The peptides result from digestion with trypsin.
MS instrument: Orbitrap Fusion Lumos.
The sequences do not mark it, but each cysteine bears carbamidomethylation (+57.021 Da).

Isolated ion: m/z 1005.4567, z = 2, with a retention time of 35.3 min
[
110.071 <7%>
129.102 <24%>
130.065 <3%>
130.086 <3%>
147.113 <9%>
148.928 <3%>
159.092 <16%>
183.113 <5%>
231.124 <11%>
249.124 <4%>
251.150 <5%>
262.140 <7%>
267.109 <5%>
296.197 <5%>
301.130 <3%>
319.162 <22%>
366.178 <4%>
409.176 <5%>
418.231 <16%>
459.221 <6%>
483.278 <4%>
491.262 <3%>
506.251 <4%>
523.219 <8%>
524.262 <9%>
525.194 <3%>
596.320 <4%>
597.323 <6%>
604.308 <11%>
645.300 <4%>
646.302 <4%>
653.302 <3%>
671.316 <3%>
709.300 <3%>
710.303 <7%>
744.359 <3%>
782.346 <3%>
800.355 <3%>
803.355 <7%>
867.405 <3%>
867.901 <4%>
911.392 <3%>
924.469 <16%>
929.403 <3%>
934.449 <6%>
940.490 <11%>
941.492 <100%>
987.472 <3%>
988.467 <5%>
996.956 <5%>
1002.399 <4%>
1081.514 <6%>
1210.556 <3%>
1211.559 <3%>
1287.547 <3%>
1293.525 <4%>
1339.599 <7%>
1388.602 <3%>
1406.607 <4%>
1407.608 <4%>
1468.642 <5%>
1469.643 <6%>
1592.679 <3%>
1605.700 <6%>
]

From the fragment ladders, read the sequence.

With a charge of 2+, the precursor at m/z 1005.4567 amounts to 2008.899 Da as a neutral molecule.

y ladder, read from the C-terminal end, beginning with water plus a proton (19.018):
y1 147.113: +128.095 = K
y2 262.140: +115.027 = D
y3 319.162: +57.022 = G
y4 418.231: +99.069 = V
y5 604.308: +186.077 = W
y? 934.449: +330.141 = an unread stretch
y? 1081.514: +147.065 = F
y? 1210.556: +129.042 = E
y? 1339.599: +129.043 = E
y? 1468.642: +129.043 = E
y? 1605.700: +137.058 = H
What is left from the last y ion to MH+: 404.21 = an unread stretch

b series read N-terminus first; origin at a proton (1.007):
b? 671.316: +670.309 = an unread stretch
b? 800.355: +129.039 = E
b? 929.403: +129.048 = E
b? 1293.525: +364.122 = an unread stretch
b? 1406.607: +113.082 = L/I
b? 1592.679: +186.072 = W

Across the two ladders, b 1293.525 to the complement of y 934.449: 217.06 = possibly C(+57.02) + G

Combined: <gap 404.21>HEEEF<gap 217.06>LWVGDK. These steps give only the mass of each gap. Mass does not tell L from I, so L stands for either.

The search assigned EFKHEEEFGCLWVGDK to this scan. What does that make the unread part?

EFK accounts for the 404.21 gap (calc. 404.206).
GC[Carbamidomethyl] accounts for the 217.06 gap (calc. 217.052).
Total: 2008.899 Da calculated, 2008.899 Da from the precursor.

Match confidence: near certain, 99%
Explained peaks: 110.071 = H immonium | 129.102 = y1-H2O+ | 130.086 = y1-NH3+ | 147.113 = y1+ | 159.092 = W immonium | 249.124 = a2+ | 262.140 = y2+ | 267.109 = internal-HE | 319.162 = y3+ | 418.231 = y4+ | 524.262 = b4-H2O+ | 525.194 = internal-HEEE | 604.308 = y5+ | 653.302 = b5-H2O+ | 671.316 = b5+ | 782.346 = b6-H2O+ | 800.355 = b6+ | 803.355 = y13++ | 867.405 = y14++ | 867.901 = y14++ M+1 | 911.392 = b7-H2O+ | 929.403 = b7+ | 934.449 = y8+ | 1081.514 = y9+ | 1210.556 = y10+ | 1211.559 = y10+ M+1 | 1293.525 = b10+ | 1339.599 = y11+ | 1388.602 = b11-H2O+ | 1406.607 = b11+ | 1407.608 = b11+ M+1 | 1468.642 = y12+ | 1469.643 = y12+ M+1 | 1592.679 = b12+ | 1605.700 = y13+